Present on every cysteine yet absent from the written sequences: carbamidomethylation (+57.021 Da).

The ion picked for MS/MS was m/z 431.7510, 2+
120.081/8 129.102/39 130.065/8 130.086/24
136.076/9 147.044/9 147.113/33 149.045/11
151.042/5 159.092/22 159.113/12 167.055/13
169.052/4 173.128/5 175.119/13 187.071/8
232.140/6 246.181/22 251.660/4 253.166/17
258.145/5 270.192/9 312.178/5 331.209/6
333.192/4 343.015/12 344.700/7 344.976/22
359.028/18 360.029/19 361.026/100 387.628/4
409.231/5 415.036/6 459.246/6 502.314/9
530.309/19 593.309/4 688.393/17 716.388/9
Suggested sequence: RLLM[Oxidation]GTR
Posterior probability: 80%
Alternatives: other 20%
Neutral mass: 861.487 Da
What each peak is: y1+ (175.119), y3+ (333.192), y5+ (593.309), b2+ (270.192), b4+ (530.309), b6+ (688.393), b6++ (344.700), b2-NH3+ (253.166)

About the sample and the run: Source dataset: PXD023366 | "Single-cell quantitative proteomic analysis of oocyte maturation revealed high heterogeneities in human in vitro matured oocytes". The sample comes from Homo sapiens. Sample conditions: material: oocyte (single cell); time: metaphase II; treatment: in vitro maturation. Enzyme used for proteolysis: trypsin. Note that the data were acquired on Q Exactive HF with HCD fragmentation.